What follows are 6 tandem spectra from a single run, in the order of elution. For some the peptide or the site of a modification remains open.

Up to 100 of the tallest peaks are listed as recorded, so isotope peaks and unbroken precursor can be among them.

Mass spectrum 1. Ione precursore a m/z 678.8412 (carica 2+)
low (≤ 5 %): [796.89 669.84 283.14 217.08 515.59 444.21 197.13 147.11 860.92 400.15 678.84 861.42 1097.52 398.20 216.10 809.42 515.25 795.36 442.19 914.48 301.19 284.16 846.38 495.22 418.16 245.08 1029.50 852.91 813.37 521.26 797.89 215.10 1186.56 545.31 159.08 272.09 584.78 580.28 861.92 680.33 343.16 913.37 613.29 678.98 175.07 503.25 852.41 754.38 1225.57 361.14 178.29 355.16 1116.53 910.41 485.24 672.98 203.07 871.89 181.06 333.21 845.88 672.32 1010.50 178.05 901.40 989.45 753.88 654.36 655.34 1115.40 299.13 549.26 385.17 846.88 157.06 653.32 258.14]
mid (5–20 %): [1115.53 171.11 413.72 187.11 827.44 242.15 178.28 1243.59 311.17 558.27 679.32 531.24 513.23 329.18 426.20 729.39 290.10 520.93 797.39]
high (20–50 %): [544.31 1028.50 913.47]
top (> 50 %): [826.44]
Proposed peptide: LGASN(deam)SPGQPNSVK
Confidence: high, 99%
Other possibilities: none
Modifications: deamidation on N5
Elemental formula: C56H93N17O22
Explained intensity: 75%
Bond coverage: 10 of 13
Annotation: 147.11 y1 | 159.08 internal AS | 171.11 b2 | 175.07 internal SN(deam)-28 | 187.11 internal SV | 203.07 internal SN(deam) | 216.10 internal GAS | 242.15 b3 | 272.09 internal SN(deam)S-18 | 283.14 internal PGQ | 290.10 internal SN(deam)S | 299.13 internal PNS | 301.19 a4 | 311.17 b4-18 | 329.18 b4 | 333.21 y3 | 361.14 internal ASN(deam)S | 398.20 internal PNSV | 413.72 y8^2 | 426.20 b5-18 | 444.21 b5 | 503.25 a6 | 513.23 b6-18 | 531.24 b6 | 544.31 y5 | 545.31 y5+i | 549.26 y11-18^2 | 558.27 y11^2 | 584.78 y12-18^2 | 613.29 y13-18^2 | 654.36 y6-18 | 655.34 y6-17 | 669.84 precursor-18^2 | 678.84 precursor^2 | 729.39 y7 | 795.36 b9-18 | 809.42 y8-17 | 813.37 b9 | 826.44 y8 | 827.44 y8+i | 913.47 y9 | 914.48 y9+i | 1010.50 y10-18 | 1028.50 y10 | 1029.50 y10+i | 1097.52 y11-18 | 1115.53 y11 | 1116.53 y11+i | 1186.56 y12 | 1225.57 y13-18 | 1243.59 y13

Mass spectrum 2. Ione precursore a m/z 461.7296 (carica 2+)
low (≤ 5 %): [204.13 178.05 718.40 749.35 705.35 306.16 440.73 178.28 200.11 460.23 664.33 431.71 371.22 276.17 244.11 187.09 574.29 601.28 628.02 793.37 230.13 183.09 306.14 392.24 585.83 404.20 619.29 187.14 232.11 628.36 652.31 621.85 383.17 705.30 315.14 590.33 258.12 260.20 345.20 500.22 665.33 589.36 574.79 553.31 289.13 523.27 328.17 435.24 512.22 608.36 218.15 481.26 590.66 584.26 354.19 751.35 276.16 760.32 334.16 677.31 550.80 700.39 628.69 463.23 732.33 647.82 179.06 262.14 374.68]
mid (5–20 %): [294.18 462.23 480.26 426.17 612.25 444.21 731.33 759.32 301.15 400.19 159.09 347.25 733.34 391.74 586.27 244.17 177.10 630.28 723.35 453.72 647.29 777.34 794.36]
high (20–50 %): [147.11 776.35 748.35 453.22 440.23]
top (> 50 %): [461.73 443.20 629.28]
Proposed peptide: (carb)-RAGDWFK
Confidence: fairly high, 90%
Other possibilities: none
Modifications: carbamylation on the N-terminus
Elemental formula: C42H59N13O11
Explained intensity: 70%
Bond coverage: 6 of 6
Annotation: 147.11 y1 | 159.09 immonium W | 200.11 b1 | 276.17 y2-18 | 294.18 y2 | 306.14 b5-18^2 | 306.16 internal WF-28 | 315.14 b5^2 | 328.17 b3 | 334.16 internal WF | 426.17 b4-17 | 443.20 b4 | 444.21 b4+i | 453.22 precursor-17^2 | 453.72 precursor-17^2+i | 461.73 precursor^2 | 462.23 precursor^2+i | 480.26 y3 | 481.26 y3+i | 601.28 a5 | 612.25 b5-17 | 629.28 b5 | 630.28 b5+i | 652.31 y5 | 723.35 y6 | 748.35 a6 | 749.35 a6+i | 759.32 b6-17 | 760.32 b6-17+i | 776.35 b6 | 777.34 b6+i

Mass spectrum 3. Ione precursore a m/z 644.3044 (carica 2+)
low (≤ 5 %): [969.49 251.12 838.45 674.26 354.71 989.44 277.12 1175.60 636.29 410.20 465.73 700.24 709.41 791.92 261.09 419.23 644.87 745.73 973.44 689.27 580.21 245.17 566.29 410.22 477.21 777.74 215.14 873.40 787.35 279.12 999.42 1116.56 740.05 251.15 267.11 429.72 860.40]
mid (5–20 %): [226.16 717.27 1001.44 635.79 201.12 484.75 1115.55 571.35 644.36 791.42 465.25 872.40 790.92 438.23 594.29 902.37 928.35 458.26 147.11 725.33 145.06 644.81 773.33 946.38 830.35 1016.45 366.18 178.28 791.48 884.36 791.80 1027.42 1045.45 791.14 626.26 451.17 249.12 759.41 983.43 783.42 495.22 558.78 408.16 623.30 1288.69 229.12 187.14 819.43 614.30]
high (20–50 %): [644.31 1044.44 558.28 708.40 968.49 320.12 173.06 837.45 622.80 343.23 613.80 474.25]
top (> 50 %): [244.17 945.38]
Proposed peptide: (carb)-EFMEHIDVPK
Confidence: fairly high, 90%
Other possibilities: none
Modifications: carbamylation on the N-terminus
Elemental formula: C57H86N14O18S
Explained intensity: 66%
Bond coverage: 9 of 9
Protein: M-phase phosphoprotein 9 (MPHOSPH9, Q99550)
Organism: Homo sapiens
Annotation: 145.06 a1 | 147.11 y1 | 173.06 b1 | 201.12 internal ID-28 | 226.16 y2-18 | 229.12 internal ID | 244.17 y2 | 245.17 y2+i | 251.12 internal FM-28 | 251.15 internal HI | 261.09 internal ME | 267.11 internal EH | 279.12 internal FM | 320.12 b2 | 343.23 y3 | 354.71 y6^2 | 366.18 internal HID | 408.16 internal FME | 410.22 y7-18^2 | 419.23 y7^2 | 451.17 b3 | 458.26 y4 | 465.25 internal HIDV | 484.75 y8^2 | 495.22 internal EHID | 558.28 y9^2 | 558.78 y9^2+i | 571.35 y5 | 580.21 b4 | 635.79 precursor-17^2 | 636.29 precursor-17^2+i | 644.31 precursor^2 | 644.81 precursor^2+i | 689.27 a5 | 708.40 y6 | 709.41 y6+i | 717.27 b5 | 819.43 y7-18 | 830.35 b6 | 837.45 y7 | 838.45 y7+i | 945.38 b7 | 946.38 b7+i | 968.49 y8 | 969.49 y8+i | 1016.45 a8 | 1044.44 b8 | 1045.45 b8+i | 1115.55 y9 | 1116.56 y9+i

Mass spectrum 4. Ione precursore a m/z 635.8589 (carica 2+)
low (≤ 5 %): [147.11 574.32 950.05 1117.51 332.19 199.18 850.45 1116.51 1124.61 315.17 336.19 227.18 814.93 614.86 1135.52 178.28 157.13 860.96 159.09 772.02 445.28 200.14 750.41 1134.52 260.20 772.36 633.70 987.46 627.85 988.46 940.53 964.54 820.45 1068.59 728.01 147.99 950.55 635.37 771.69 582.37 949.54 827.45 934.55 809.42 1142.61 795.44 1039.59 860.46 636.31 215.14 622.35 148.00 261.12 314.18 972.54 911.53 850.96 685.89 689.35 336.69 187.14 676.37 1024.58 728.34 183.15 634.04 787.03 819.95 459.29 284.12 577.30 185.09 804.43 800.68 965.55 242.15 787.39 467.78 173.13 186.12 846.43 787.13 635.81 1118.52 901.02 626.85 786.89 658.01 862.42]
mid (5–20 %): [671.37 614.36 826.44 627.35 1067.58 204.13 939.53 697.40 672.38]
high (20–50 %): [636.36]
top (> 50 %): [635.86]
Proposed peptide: (carb)-VRGIIDELQGK
Confidence: medium, 80%
Other possibilities: none
Annotation: 147.11 y1 | 186.12 y2-18 | 204.13 y2 | 314.18 y3-18 | 315.17 y3-17 | 332.19 y3 | 445.28 y4 | 574.32 y5 | 582.37 b5 | 626.85 precursor-18^2 | 627.35 precursor-17^2 | 627.85 precursor-17^2+i | 635.86 precursor^2 | 636.36 precursor^2+i | 689.35 y6 | 697.40 b6 | 809.42 b7-17 | 826.44 b7 | 827.45 b7+i | 911.53 a8 | 939.53 b8 | 940.53 b8+i | 972.54 y9 | 1039.59 a9 | 1067.58 b9 | 1068.59 b9+i | 1124.61 b10

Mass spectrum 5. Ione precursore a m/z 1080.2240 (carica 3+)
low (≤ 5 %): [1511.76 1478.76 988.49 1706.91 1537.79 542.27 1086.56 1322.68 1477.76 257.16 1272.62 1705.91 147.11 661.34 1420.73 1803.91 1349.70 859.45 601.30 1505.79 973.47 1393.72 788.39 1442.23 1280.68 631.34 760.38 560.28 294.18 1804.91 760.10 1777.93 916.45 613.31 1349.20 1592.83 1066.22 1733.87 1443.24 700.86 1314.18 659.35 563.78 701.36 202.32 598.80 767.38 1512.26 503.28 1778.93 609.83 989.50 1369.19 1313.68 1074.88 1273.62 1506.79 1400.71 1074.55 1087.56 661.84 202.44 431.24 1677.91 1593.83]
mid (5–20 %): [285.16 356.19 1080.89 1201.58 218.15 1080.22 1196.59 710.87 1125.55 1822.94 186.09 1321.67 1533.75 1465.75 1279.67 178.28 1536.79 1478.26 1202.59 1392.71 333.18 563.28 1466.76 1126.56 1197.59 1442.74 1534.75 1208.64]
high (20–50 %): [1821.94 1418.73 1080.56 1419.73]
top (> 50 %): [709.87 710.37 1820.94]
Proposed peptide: (carb)-AAVAWANQNRAPVLSIDPPVHEVEQGIDAK
Confidence: medium, 80%
Other possibilities: none
Annotation: 147.11 y1 | 186.09 b2 | 218.15 y2 | 257.16 a3 | 285.16 b3 | 294.18 internal PPV | 333.18 y3 | 356.19 b4 | 431.24 internal PPVH | 503.28 y5 | 542.27 b5 | 560.28 internal PPVHE | 563.28 b10^2 | 563.78 b10^2+i | 598.80 b11^2 | 613.31 b6 | 631.34 y6 | 659.35 internal PPVHEV | 661.34 y12^2 | 661.84 y12^2+i | 700.86 y13-18^2 | 701.36 y13-18^2+i | 709.87 y13^2 | 710.37 y13^2+i | 710.87 y13^2+2i | 760.38 y7 | 767.38 y14^2 | 859.45 y8 | 988.49 y9 | 989.50 y9+i | 1074.55 precursor-17^3 | 1074.88 precursor-17^3+i | 1080.22 precursor^3 | 1080.56 precursor^3+i | 1080.89 precursor^3+2i | 1125.55 b10 | 1126.56 b10+i | 1196.59 b11 | 1197.59 b11+i | 1313.68 y24^2 | 1314.18 y24^2+i | 1321.67 y12 | 1322.68 y12+i | 1349.20 y25^2 | 1349.70 y25^2+i | 1392.71 b13 | 1393.72 b13+i | 1400.71 y13-18 | 1418.73 y13 | 1419.73 y13+i | 1420.73 y13+2i | 1442.23 y26^2 | 1442.74 y26^2+i | 1443.24 y26^2+2i | 1477.76 y27^2 | 1478.26 y27^2+i | 1478.76 y27^2+2i | 1505.79 b14 | 1506.79 b14+i | 1533.75 y14 | 1534.75 y14+i | 1592.83 b15 | 1593.83 b15+i | 1677.91 a16 | 1705.91 b16 | 1706.91 b16+i | 1733.87 y16 | 1803.91 b17-17 | 1804.91 b17-17+i | 1820.94 b17 | 1821.94 b17+i | 1822.94 b17+2i

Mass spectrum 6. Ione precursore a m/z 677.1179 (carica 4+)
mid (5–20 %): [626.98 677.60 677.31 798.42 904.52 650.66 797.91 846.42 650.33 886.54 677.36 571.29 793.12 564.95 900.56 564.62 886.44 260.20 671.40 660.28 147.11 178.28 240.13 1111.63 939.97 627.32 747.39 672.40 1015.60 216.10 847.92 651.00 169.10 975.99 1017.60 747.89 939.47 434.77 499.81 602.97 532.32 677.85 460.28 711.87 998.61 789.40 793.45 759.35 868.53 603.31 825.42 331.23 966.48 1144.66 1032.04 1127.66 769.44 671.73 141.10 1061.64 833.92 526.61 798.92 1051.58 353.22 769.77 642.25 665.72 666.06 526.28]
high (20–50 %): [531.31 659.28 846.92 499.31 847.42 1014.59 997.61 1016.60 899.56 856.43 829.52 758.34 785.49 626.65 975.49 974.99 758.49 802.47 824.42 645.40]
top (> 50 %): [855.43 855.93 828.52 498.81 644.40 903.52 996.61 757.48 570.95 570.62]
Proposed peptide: no confident match

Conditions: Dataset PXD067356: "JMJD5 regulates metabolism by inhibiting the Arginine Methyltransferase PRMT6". Organisms in this study: Homo sapiens and Mus musculus. The sample: genotype: JMJD5 catalytically dead mutant. Proteins were proteolysed with trypsin. Instrument = Orbitrap Fusion Lumos; fragmentation = HCD.